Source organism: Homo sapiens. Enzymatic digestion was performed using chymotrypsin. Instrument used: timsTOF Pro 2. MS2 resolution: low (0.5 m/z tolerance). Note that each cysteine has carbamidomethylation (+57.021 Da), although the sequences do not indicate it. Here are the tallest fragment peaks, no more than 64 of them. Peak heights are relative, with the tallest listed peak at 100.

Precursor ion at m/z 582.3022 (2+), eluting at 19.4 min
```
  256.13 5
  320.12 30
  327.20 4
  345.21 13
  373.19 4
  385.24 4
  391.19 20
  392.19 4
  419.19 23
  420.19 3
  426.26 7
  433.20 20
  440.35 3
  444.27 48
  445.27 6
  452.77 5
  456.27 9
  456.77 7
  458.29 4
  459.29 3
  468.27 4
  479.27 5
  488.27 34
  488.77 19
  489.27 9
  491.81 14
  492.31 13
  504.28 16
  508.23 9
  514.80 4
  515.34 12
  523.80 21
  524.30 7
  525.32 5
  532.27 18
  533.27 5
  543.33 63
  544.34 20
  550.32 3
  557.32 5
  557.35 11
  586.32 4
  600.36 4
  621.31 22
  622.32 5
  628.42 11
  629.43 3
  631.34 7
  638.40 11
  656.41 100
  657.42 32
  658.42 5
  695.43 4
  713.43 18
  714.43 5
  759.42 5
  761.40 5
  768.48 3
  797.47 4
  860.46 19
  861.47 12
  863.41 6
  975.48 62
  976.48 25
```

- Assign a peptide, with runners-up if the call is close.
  {"TDKVVIGM(+15.99)DVA": "99%"}

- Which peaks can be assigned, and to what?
  656.41 -> b6+ | 543.33 -> b5+ | 975.48 -> b9+ | 444.27 -> b4+ | 488.27 -> b9++ | 657.42 -> b6+ isotope | 976.48 -> b9+ isotope | 621.31 -> y6+ | 544.34 -> b5+ isotope | 433.20 -> y4-H2O+ | 860.46 -> b8+ | 532.27 -> y10++ | 713.43 -> b7+ | 345.21 -> b3+ | 515.34 -> a5+ | 861.47 -> b8+ isotope | 628.42 -> a6+ | 638.40 -> b6-H2O+ | 508.23 -> y5+ | 426.26 -> b4-H2O+ | 445.27 -> b4+ isotope | 714.43 -> b7+ isotope | 622.32 -> y6+ isotope | 327.20 -> b3-H2O+ | 695.43 -> b7-H2O+

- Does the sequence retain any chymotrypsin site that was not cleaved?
  Zero missed sites.

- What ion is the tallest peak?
  m/z 656.41 corresponds to b6+, i.e. the first 6 residues (TDKVVI), charge 1+.

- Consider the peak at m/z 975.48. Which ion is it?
  The peak at m/z 975.48 is assigned to b9+, which represents the first 9 residues (TDKVVIGMD), charge 1+.